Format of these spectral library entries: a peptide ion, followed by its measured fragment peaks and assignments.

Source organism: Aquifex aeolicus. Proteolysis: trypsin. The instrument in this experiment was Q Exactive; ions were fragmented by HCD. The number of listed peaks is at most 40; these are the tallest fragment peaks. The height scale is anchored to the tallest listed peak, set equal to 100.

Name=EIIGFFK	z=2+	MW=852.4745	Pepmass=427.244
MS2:
159.092, 4.6
169.133, 4.9
171.076, 5.7
171.113, 5.5 int IG
175.118, 9.5
177.102, 8.3 int GF-CO
197.128, 56.2
199.180, 27.4 int II-CO
201.123, 12.0
203.127, 18.4
205.096, 5.7 int GF
215.139, 44.5 a2
219.079, 10.0
225.124, 8.0 b2-H2O
227.175, 12.2 int II
243.134, 7.3 b2
260.197, 6.9
276.170, 10.6 y2-H2O
294.181, 49.4 y2
318.181, 11.2 int IGF
344.976, 6.8
371.238, 13.9
413.720, 7.3
441.250, 11.5 y3
470.760, 5.9
492.292, 9.0
498.271, 100.0 y4
519.308, 6.1
606.381, 9.1
611.355, 59.1 y5
826.429, 20.4
Estimated probability: 98%

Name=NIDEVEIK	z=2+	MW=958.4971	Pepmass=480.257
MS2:
155.118, 16.4
166.086, 7.5
183.113, 25.4
197.129, 10.0
200.139, 100.0 a2
201.123, 11.3 int ID-CO
204.135, 6.0
214.155, 6.9
228.134, 22.5 b2
229.118, 7.4 int ID
245.077, 12.6 int DE
249.098, 5.8
251.102, 73.1
253.118, 23.7
258.145, 7.2
260.197, 30.8 y2
309.109, 5.8
315.167, 6.3 a3
344.144, 12.7 int DEV
371.229, 12.5 y3-H2O
389.238, 10.4 y3
428.226, 8.8
458.241, 6.6
463.228, 11.8
471.773, 6.5
473.187, 25.1 int DEVE
485.309, 20.7
488.307, 12.0 y4
504.273, 6.3
553.194, 18.8
617.348, 12.1 y5
619.301, 7.5
664.225, 16.4
682.236, 47.0
699.274, 5.7
711.453, 9.3
719.405, 9.8
732.378, 99.7 y6
846.458, 8.4
855.446, 18.7
Estimated probability: 99%